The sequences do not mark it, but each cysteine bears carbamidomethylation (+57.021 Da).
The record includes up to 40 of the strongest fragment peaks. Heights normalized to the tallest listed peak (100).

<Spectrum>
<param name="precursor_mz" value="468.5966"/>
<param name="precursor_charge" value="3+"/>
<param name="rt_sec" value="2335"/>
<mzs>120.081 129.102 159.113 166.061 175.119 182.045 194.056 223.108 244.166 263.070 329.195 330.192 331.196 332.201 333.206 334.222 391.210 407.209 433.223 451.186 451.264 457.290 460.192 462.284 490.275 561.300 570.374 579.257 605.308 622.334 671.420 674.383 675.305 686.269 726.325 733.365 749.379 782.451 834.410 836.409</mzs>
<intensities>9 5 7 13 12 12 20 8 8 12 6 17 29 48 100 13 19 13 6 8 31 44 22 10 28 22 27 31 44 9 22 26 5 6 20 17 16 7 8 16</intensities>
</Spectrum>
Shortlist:
- RYAVDQTIGRPK 0.99
Modifications: none
Formula: C61H102N20O18
Matched intensity: 31%
Backbone bonds with an ion: 7 of 11
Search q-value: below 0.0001
Protein match: Probable restriction system protein Mrr (mrr, I6Y9K2)
Location: 218-229
Species: Mycobacterium tuberculosis
Measured neutral mass: 1402.768 Da
Fragment assignments:
- y4, 457.290
- b5, 605.308
- b4, 490.275
- y5, 570.374
- y6, 671.420
- b3, 391.210
- b6, 733.365
- a4, 462.284
- b7, 834.410
- y2, 244.166
- y7-NH3, 782.451
- y1-H2O, 129.102

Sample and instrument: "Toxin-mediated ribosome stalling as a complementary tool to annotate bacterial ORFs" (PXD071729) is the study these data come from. The sample is from Mycobacterium tuberculosis H37Rv. Digested with trypsin. For these measurements the instrument was Orbitrap Eclipse.